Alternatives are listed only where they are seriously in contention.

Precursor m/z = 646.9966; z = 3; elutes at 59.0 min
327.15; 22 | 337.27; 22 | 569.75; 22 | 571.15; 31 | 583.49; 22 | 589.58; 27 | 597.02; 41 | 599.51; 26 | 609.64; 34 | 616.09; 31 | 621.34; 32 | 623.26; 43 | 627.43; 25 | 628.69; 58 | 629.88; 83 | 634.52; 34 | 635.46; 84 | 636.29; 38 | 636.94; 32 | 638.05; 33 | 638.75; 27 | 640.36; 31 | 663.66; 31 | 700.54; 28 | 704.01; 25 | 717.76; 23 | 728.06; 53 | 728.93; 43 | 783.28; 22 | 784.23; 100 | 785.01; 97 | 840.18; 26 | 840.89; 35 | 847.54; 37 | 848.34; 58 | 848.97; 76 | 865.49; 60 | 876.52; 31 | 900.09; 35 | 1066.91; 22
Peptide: ATVVVEATEPEPSGSIANPA - less likely, 30% or EEPKEDPSGAAVPEMPKK - less likely, 10%
Different peptides fit this precursor.
Peak assignments, assuming the first: b6 at 599.51, b15(2+) at 728.06, b16(2+) at 784.23

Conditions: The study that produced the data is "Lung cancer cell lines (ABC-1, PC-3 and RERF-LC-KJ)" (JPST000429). The biological material was derived from Homo sapiens. Enzyme used for proteolysis: trypsin. Fragment spectra were generated by CID and measured on LTQ Orbitrap. Fragment m/z values are accurate only to about 0.5.